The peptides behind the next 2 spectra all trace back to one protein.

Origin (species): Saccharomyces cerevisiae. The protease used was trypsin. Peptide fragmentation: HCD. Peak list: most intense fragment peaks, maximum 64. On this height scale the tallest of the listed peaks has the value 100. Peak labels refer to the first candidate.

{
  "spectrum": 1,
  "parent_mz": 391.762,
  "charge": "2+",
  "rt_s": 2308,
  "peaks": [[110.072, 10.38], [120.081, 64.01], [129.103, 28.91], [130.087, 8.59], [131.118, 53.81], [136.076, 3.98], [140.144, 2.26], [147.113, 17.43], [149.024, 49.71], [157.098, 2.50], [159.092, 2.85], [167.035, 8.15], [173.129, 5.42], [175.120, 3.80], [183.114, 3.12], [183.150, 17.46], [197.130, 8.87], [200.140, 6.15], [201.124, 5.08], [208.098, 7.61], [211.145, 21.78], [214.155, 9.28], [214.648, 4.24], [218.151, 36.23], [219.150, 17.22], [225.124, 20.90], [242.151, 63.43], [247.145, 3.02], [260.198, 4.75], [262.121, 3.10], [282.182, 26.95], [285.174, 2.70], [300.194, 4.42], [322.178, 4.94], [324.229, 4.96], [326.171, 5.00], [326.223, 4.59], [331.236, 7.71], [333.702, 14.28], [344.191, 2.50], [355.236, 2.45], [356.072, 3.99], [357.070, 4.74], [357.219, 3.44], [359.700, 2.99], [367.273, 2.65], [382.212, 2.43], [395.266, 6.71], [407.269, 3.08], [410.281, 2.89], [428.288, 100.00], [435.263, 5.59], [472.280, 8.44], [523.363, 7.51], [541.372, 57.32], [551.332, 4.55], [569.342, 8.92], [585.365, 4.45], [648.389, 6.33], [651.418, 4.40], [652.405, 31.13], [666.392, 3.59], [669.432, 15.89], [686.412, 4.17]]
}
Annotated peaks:
y1	147.113
y2	218.151
y3	331.236
y4	428.288
y4^2	214.648
y5	541.372
y6	669.432
b2	242.151
b3	355.236
y1-H2O	129.103
y1-NH3	130.087
y2-H2O	200.140
y2-NH3	201.124
y4-H2O	410.281
y6-NH3	652.405
b2-NH3	225.124
b4-NH3	435.263
a2	214.155
internal IP-CO	183.150
internal IP	211.145
internal PLA	282.182
internal IPL	324.229
internal IPLA	395.266
Rank 1: LQIPLAK
Est. probability: 99%

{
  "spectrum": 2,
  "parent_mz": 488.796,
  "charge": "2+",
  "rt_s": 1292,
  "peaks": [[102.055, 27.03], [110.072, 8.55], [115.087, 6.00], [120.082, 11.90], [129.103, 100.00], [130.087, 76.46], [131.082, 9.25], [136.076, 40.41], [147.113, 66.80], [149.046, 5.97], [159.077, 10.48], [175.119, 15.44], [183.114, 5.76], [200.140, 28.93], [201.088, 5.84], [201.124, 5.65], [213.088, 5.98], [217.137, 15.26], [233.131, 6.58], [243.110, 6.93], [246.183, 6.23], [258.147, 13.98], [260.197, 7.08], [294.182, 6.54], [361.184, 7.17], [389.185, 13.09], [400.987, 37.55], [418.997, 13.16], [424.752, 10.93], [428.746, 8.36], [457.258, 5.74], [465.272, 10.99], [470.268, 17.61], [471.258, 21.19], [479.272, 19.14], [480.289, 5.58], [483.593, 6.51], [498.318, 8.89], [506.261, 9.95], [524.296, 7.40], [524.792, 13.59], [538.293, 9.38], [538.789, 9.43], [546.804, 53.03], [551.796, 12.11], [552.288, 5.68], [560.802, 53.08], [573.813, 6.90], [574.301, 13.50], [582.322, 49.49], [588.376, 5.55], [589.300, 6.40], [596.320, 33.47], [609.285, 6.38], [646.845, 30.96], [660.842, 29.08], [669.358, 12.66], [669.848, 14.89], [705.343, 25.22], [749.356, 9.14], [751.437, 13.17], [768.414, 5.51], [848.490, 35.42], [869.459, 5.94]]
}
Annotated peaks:
y1	147.113
y2	260.197
y5	588.376
y6	751.437
y7	848.490
y7^2	424.752
y1-H2O	129.103
y1-NH3	130.087
precursor-NH3^2	480.289
internal PYQ	389.185
internal PYQLS	589.300
imm. Y	136.076
Rank 1: KPYQLSLK
Est. probability: 99%

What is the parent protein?
Glutamyl-tRNA(Gln) amidotransferase subunit B, mitochondrial (PET112, P33893).

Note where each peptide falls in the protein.
KPYQLSLK (337-344), LQIPLAK (403-409).

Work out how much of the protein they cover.
15 of 541 residues; coverage 3%.